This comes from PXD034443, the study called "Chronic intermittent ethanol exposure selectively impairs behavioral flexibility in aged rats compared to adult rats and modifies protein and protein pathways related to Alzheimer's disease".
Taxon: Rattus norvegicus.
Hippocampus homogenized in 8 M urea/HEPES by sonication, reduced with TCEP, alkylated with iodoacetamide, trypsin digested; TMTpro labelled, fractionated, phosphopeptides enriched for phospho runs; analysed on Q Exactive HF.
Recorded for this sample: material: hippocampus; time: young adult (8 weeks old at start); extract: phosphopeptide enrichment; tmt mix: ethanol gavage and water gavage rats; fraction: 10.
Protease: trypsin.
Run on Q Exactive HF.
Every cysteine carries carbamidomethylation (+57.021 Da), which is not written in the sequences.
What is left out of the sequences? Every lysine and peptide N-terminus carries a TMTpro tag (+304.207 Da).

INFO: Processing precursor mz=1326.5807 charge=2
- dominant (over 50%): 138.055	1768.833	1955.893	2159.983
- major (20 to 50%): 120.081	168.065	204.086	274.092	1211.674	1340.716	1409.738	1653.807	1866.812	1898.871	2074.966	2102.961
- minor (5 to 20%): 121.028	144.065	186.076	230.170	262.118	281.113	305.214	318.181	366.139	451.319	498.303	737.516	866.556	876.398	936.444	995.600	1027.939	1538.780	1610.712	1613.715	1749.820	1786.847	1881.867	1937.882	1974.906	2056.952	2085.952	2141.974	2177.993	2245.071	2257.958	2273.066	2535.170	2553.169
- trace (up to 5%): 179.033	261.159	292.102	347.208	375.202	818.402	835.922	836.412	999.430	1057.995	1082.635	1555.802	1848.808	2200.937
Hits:
* KEESEES[Phospho]EDDMGFGLFD [good, 85%]
Elemental formula: C98[13C]14H169N20[15N]4O45PS
Calculated monoisotopic mass: 2651.1483 Da
Mass error: -0.5 ppm
Matched intensity: 33%
Bond coverage: 11 of 16
Precursor neutral mass: 2651.147 Da
Order not fixed by the main ion series: S7-D9, F13-L15, F16-D17
Explained peaks:
  120.081 F immonium
  262.118 int. GFG
  281.113 y2
  305.214 tag ion
  318.181 int. FGL
  375.202 int. GFGL
  737.516 b1
  866.556 b2
  876.398 b9(2+)
  995.600 b3
  999.430 b11(2+)
  1027.939 b12(2+)
  1082.635 b4
  1211.674 b5
  1340.716 b6
  1409.738 b7-H3PO4
  1538.780 b8-H3PO4
  1653.807 b9-H3PO4
  1768.833 b10-H3PO4
  1848.808 b10-H2O
  1866.812 b10